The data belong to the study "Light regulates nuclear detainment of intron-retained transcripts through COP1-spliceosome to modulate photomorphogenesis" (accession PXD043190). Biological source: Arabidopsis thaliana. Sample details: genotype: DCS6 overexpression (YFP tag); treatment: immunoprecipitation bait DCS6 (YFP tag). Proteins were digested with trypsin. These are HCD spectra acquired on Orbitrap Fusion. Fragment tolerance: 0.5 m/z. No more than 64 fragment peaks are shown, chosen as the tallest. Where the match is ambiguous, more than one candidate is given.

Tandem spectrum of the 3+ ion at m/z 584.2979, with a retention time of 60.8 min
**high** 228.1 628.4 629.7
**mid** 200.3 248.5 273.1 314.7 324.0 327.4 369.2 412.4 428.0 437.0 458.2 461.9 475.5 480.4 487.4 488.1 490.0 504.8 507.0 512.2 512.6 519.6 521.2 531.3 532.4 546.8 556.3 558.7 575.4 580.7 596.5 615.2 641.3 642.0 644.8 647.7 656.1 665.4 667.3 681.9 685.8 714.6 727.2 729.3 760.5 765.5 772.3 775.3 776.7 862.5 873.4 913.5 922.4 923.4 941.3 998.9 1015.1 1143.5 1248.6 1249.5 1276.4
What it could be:
#1 NIVLSGGSTM[Oxidation]FPGIADR, 99%
Modified residues: oxidation on M10
Formula: C75H123N21O25S
Theoretical neutral mass: 1749.8720 Da
Mass error: -0.1 ppm
Explained intensity: 41%
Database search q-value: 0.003
From protein: Actin-7 (ACT7, P53492)
Peptide ends: one end was not made by the enzyme
Residues the ladder does not order: N1-I2, V3-G7, G13-R17
Annotation: 628.4: y6 | 228.1: b2 | 775.3: y7 | 922.4: y8 | 556.3: y10++ or a6 | 314.7: y6++ | 647.7: y13-NH3++ or y13-H2O++ | 512.6: y9++ | 531.3: y5 | 461.9: y8++ | 546.8: y10-H2O++ | 923.4: y8 13C | 575.4: y11-H2O++ | 641.3: b7 | 273.1: y2-NH3